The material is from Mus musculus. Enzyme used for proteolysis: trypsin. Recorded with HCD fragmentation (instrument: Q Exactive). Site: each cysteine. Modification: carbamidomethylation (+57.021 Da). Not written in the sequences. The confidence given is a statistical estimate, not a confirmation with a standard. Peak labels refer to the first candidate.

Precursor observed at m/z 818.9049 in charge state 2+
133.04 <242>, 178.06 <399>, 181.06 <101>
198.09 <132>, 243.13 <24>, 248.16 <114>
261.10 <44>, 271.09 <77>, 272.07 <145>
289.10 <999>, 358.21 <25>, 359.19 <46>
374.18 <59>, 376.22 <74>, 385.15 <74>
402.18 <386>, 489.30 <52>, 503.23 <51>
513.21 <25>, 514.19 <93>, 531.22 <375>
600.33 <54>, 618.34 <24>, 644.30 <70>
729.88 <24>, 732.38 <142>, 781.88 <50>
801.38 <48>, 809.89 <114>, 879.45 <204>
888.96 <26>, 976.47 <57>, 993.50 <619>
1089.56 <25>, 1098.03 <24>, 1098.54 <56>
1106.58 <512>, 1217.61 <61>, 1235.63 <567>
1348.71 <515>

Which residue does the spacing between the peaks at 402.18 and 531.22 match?
The match is glutamate (E): gap 129.04, residue mass 129.04.

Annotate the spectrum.
289.10: b2, 993.50: y8, 1235.63: y10, 1348.71: y11, 1106.58: y9, 402.18: b3, 531.22: b4, 133.04: a1, 879.45: y7, 272.07: b2-NH3, 732.38: y6, 809.89: precursor-H2O++, 248.16: y2, 514.19: b4-NH3, 271.09: b2-H2O, 385.15: b3-NH3, 376.22: y3, 644.30: b5, 1217.61: y10-H2O, 374.18: a3, 976.47: y8-NH3, 600.33: y5-H2O, 489.30: y4, 503.23: a4, 359.19: y3-NH3, 261.10: a2, 513.21: b4-H2O, 1089.56: y9-NH3, 358.21: y3-H2O, 243.13: int. LE, 729.88: y12-H2O++, 618.34: y5

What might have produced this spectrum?
CQLEINFNT(fo)LQTK
Probability correct: 0.90
Close rivals: n/a

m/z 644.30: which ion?
That's b5 at m/z 644.30, in other words the first 5 residues (CQLEI), charge 1+.

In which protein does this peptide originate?
Alpha-actinin-1 (Actn1, Q7TPR4), residues 332 to 344 (other genes whose proteins hold it: 3).

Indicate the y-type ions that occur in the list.
y2, y3, y4, y5, y6, y7, y8, y9, y10 and y11.